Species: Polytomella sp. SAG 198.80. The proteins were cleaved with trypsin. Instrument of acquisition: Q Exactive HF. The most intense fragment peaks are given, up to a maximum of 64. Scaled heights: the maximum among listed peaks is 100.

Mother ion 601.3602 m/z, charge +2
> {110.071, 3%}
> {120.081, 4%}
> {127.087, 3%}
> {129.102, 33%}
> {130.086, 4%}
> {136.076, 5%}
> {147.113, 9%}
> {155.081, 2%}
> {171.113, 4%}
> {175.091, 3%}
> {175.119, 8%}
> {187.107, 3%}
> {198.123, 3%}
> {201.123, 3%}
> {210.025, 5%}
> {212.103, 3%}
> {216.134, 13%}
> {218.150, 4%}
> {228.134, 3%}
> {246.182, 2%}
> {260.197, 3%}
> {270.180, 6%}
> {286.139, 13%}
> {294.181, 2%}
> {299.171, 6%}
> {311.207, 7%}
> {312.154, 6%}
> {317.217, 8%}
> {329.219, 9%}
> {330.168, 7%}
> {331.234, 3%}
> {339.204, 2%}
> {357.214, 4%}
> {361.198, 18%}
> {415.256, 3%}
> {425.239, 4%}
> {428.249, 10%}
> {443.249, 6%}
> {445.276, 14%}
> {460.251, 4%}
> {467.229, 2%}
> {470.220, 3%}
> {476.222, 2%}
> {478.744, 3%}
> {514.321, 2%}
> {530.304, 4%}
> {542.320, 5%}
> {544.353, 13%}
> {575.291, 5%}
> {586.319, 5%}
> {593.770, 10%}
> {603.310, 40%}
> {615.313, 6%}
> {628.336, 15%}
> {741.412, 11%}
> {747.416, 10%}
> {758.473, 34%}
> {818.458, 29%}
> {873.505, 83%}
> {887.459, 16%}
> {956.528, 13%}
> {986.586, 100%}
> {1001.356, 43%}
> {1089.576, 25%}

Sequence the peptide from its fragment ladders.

The precursor at m/z 601.3602 with charge 2+ has a neutral mass of 1200.706 Da.

y fragments, read from the C-terminus, starting with one water and one proton (19.018):
y1 147.113: +128.095 = K
y2 246.182: +99.069 = V
y3 317.217: +71.035 = A
y4 445.276: +128.059 = Q
y5 544.353: +99.077 = V
y7 758.473: +214.120 = a gap consistent with L/I + T
y8 873.505: +115.032 = D
y9 986.586: +113.081 = L/I
How far from the last y ion to MH+? 215.13 = a gap consistent with K + S

Starting from a proton (1.007), the b series reads from the N-terminus:
b2 216.134: +215.127 = a gap consistent with K + S
b3 329.219: +113.085 = L/I
b ion 956.528: +627.309 = a stretch of undetermined residues
Remainder from the last b ion to MH+ minus water: 227.17 = a gap consistent with K + V

From these steps alone: {215.127}LD{214.120}VQAVK. Any L could be I.

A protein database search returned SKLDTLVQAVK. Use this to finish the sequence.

The gap of 215.127 is SK, calculated 215.127.
The gap of 214.120 is TL, calculated 214.132.
The whole peptide comes to 1200.708 Da, against 1200.706 measured.

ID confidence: 0.99
Annotation:
ion	m/z
y1+	147.113
y2+	246.182
y3+	317.217
y4+	445.276
y5+	544.353
y7+	758.473
y8+	873.505
y9+	986.586
b2+	216.134
b3+	329.219
b8++	443.249
b9+	956.528
y1-H2O+	129.102
y1-NH3+	130.086
y4-NH3+	428.249
b2-H2O+	198.123
b3-H2O+	311.207
internal AV	171.113
internal VQ	228.134
internal VQA	299.171
internal LDT-H2O	312.154
internal LDT	330.168
internal KLD	357.214